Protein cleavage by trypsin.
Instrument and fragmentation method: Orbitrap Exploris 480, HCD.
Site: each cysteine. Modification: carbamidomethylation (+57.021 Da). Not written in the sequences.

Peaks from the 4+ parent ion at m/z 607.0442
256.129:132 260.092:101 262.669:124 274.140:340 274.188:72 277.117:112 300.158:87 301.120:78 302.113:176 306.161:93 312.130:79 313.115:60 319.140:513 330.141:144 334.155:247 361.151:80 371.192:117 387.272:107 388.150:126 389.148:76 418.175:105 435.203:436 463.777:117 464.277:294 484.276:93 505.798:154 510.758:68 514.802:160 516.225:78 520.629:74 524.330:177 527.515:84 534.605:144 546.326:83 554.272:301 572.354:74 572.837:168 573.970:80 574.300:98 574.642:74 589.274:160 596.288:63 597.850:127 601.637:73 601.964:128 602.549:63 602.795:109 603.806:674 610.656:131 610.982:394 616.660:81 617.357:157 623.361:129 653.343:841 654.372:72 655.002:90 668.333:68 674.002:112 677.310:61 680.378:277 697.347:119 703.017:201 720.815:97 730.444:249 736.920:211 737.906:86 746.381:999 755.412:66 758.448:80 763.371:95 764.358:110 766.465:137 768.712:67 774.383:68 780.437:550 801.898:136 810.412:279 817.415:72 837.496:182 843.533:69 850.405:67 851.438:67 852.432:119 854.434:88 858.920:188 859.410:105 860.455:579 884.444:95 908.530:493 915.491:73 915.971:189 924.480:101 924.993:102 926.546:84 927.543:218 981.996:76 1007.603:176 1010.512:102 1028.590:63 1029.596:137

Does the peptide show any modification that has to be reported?
No, none to report.

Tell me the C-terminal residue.
R, that is, arginine.

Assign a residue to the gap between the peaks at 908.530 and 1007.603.
Gap: 99.073 | Match: valine (V) | Residue mass: 99.068

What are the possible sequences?
  NGFSGDQCSLNTHVAAIEHIVR - highly likely

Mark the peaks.
* 274.188 = y(2)
* 387.272 = y(3)
* 524.330 = y(4)
* 262.669 = y(4)++
* 766.465 = y(6)
* 837.496 = y(7)
* 908.530 = y(8)
* 1007.603 = y(9)
* 572.837 = y(10)++
* 623.361 = y(11)++
* 680.378 = y(12)++
* 736.920 = y(13)++
* 780.437 = y(14)++
* 520.629 = y(14)+++
* 860.455 = y(15)++
* 573.970 = y(15)+++
* 924.480 = y(16)++
* 616.660 = y(16)+++
* 981.996 = y(17)++
* 655.002 = y(17)+++
* 1010.512 = y(18)++
* 674.002 = y(18)+++
* 703.017 = y(19)+++
* 527.515 = y(19)++++
* 319.140 = b(3)
* 851.438 = y(15)-H2O++
* 915.971 = y(16)-NH3++
* 302.113 = b(3)-NH3
* 389.148 = b(4)-NH3
* 602.549 = precursor-H2O++++
* 602.795 = precursor-NH3++++
* 361.151 = CSL internal
* 574.300 = y(15)+++ iso1